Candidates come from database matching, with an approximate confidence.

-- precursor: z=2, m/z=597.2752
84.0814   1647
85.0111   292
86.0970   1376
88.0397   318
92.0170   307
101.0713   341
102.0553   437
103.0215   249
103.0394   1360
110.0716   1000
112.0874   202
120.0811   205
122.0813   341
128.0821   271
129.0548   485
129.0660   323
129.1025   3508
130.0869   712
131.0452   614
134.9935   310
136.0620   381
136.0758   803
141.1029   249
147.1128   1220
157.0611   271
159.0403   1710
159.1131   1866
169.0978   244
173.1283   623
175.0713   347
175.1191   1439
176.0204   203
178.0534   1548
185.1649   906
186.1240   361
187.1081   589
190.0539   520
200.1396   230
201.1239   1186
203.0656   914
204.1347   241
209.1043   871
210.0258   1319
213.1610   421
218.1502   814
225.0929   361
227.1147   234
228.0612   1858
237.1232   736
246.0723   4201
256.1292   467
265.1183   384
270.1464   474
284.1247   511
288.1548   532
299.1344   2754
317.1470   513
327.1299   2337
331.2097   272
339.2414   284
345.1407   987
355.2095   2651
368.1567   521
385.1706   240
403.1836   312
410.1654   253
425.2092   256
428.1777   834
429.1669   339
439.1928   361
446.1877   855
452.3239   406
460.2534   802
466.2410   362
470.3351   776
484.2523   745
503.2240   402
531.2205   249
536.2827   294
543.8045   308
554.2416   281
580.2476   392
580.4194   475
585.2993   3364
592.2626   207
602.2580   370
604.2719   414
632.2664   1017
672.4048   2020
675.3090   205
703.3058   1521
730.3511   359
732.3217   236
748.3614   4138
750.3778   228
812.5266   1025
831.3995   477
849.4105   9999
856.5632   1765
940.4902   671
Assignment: [+43.0058]-DSVTYTEHAK [0.90]
Mods: carbamylation on the N-terminus | Calculated monoisotopic mass: 1192.5360 Da | Cleavages seen: 9 of 9 | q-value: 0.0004 | Taxon: Saccharomyces cerevisiae | Neutral mass: 1192.536 Da
Peaks accounted for:
| m/z | ion |
|---|---|
| 147.11 | y1+ |
| 218.15 | y2+ |
| 355.21 | y3+ |
| 484.25 | y4+ |
| 585.30 | y5+ |
| 748.36 | y6+ |
| 849.41 | y7+ |
| 425.21 | y7++ |
| 159.04 | b1+ |
| 246.07 | b2+ |
| 345.14 | b3+ |
| 446.19 | b4+ |
| 129.10 | y1-H2O+ |
| 130.09 | y1-NH3+ |
| 200.14 | y2-H2O+ |
| 201.12 | y2-NH3+ |
| 466.24 | y4-H2O+ |
| 730.35 | y6-H2O+ |
| 831.40 | y7-H2O+ |
| 228.06 | b2-H2O+ |
| 327.13 | b3-H2O+ |
| 428.18 | b4-H2O+ |
| 131.05 | a1+ |
| 317.15 | a3+ |
| 159.11 | int. SV-CO |
| 169.10 | int. SV-H2O |
| 187.11 | int. SV |
| 209.10 | int. HA |
| 237.12 | int. TY-CO |
| 265.12 | int. TY |
| 270.15 | int. SVT-H2O |
| 288.15 | int. SVT |
| 368.16 | int. TEH |
| 439.19 | int. TEHA |
| 531.22 | int. YTEH |
| 84.08 | imm(K-NH3) |
| 88.04 | imm(D) |
| 102.06 | imm(E) |
| 110.07 | imm(H) |
| 136.08 | imm(Y) |

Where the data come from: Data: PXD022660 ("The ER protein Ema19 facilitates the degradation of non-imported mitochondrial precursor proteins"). Organisms in this study: Chlamydomonas reinhardtii and Saccharomyces cerevisiae. The study asks how the ER membrane protein Ema19 affects the fate of mitochondrial precursor proteins that fail to be imported in yeast. The sample: material: cell lysate; medium: full medium with 2% glucose; extract: GFP-Trap co-immunoprecipitation, on-bead tryptic digest. Protease: trypsin. Instrument used: Q Exactive HF. Charge deconvolution was applied to those fragments whose charge was readable.